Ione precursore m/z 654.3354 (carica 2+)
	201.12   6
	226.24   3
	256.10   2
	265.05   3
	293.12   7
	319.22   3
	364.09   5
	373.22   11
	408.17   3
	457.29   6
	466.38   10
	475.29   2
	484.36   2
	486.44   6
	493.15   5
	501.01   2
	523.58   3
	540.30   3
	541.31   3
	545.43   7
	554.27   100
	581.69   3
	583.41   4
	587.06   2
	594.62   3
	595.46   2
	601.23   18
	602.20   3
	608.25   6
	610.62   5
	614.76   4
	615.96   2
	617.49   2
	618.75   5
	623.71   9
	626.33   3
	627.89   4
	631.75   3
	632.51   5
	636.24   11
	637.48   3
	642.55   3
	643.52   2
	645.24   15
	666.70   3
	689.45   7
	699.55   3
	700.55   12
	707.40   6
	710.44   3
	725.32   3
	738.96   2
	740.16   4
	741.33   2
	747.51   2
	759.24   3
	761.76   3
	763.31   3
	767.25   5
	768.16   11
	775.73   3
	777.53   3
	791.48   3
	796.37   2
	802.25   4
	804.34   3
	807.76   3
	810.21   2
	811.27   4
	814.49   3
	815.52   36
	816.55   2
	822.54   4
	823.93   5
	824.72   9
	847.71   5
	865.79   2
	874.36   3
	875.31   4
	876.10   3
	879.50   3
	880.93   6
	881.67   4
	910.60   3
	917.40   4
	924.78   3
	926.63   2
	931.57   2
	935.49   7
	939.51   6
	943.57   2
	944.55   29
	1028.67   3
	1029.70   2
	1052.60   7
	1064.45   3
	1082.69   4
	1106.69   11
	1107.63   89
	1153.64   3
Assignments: y2 = 226.24 | y3 = 373.22 | y4 = 486.44 | y5 = 601.23 | y6 = 700.55 | y7 = 815.52 | y8 = 944.55 | y9 = 1107.63 | y9^2 = 554.27 | b2 = 201.12 | b4 = 493.15 | b5 = 608.25 | b6 = 707.40 | b7 = 822.54 | b8 = 935.49 | b9 = 1082.69 | b10 = 1153.64 | y5-H2O = 583.41 | y8-H2O = 926.63 | b4-H2O = 475.29 | b6-H2O = 689.45 | b7-H2O = 804.34 | b8-H2O = 917.40 | prec-H2O^2 = 645.24 | y5 M+1 = 602.20 | y7 M+1 = 816.55
Best match: SIYEDVDIFAK[Label:13C(6)15N(2)], firm
Modifications: a heavy SILAC label on K11
Calculated monoisotopic mass: 1306.6536 Da
Precursor error: +2.0 ppm
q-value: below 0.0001

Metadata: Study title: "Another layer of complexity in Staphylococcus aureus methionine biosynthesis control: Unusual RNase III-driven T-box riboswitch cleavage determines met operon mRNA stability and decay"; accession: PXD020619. Origin (species): Staphylococcus aureus subsp. aureus str. Newman. For digestion, trypsin was used. The peptide ions were fragmented by CID. Fragment tolerance: 0.5 m/z.